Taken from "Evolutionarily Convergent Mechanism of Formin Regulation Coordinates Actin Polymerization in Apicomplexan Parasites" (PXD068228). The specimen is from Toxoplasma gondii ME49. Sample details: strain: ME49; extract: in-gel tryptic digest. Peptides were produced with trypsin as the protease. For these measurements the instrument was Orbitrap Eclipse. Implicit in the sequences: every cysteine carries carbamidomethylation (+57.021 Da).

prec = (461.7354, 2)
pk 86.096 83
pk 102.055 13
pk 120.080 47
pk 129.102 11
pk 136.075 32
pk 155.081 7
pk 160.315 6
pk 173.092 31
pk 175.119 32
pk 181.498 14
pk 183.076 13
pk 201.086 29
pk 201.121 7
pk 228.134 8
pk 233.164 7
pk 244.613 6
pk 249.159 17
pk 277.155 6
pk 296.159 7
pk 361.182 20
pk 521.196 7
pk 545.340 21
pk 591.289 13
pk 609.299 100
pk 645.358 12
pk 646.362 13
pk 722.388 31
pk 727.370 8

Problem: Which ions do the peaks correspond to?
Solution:
175.119: y1 +R
361.182: y3 +AD
609.299: y5 +FT
722.388: y6 +I
201.086: b2 +EA
591.289: y5-18
183.076: b2-18
296.159: b3-18
102.055: a1
173.092: a2
86.096: immonium L/I
120.080: immonium F

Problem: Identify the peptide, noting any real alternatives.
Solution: EAIFTADR - confident

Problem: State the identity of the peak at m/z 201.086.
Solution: The peak at m/z 201.086 is the ion b2, which here means the first 2 residues (EA), charge 1+.